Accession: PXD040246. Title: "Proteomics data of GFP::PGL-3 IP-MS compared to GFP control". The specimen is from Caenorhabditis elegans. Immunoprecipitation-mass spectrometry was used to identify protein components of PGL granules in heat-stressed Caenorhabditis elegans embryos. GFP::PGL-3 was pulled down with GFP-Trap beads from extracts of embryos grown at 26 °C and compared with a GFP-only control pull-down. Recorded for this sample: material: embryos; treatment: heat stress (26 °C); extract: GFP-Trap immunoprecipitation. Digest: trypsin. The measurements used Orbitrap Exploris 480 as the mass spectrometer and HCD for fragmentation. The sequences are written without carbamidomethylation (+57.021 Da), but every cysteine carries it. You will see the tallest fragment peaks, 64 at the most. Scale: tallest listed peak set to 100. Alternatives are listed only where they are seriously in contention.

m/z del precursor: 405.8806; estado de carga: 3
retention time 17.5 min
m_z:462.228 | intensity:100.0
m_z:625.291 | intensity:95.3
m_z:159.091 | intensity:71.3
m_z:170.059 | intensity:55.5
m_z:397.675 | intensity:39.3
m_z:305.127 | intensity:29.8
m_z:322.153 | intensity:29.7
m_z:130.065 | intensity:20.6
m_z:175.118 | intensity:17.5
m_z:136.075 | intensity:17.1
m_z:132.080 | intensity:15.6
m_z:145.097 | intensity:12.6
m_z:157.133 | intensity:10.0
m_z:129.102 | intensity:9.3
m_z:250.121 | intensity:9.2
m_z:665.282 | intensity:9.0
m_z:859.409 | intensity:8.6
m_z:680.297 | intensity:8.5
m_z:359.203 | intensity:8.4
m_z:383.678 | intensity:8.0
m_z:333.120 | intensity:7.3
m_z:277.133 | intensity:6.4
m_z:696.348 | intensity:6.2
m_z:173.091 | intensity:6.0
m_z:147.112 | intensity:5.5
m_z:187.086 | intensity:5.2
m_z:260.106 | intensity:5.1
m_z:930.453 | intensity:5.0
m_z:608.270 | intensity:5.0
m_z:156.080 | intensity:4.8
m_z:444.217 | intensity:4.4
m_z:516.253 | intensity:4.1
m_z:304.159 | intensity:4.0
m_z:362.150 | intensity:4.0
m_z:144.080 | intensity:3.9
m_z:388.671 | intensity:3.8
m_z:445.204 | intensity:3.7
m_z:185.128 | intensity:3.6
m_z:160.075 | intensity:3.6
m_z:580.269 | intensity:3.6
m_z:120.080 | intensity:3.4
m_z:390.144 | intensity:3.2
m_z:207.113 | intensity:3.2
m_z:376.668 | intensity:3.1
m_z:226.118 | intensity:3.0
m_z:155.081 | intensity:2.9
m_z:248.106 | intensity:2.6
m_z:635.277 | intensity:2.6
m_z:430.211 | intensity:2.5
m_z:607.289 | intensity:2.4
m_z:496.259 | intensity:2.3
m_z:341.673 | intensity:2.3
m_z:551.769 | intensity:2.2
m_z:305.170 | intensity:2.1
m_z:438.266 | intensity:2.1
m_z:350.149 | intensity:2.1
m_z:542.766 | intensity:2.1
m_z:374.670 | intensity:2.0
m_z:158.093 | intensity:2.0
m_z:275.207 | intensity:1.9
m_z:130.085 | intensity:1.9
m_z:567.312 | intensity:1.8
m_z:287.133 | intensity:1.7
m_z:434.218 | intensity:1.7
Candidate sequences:
  LATAYEEYKK (good, 90%)
Modifications: none | Theoretical neutral mass: 1214.6183 Da | Mass error: +1.4 ppm | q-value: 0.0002 | Residues whose order the peaks leave open: none
Fragment matches:
129.102,y1-H2O
130.085,y1-NH3
136.075,immonium Y
147.112,y1
157.133,a2
185.128,b2
275.207,y2
430.211,y6²⁺
438.266,y3
516.253,y8²⁺
542.766,y9-H2O²⁺
551.769,y9²⁺
567.312,y4
696.348,y5
859.409,y6
930.453,y7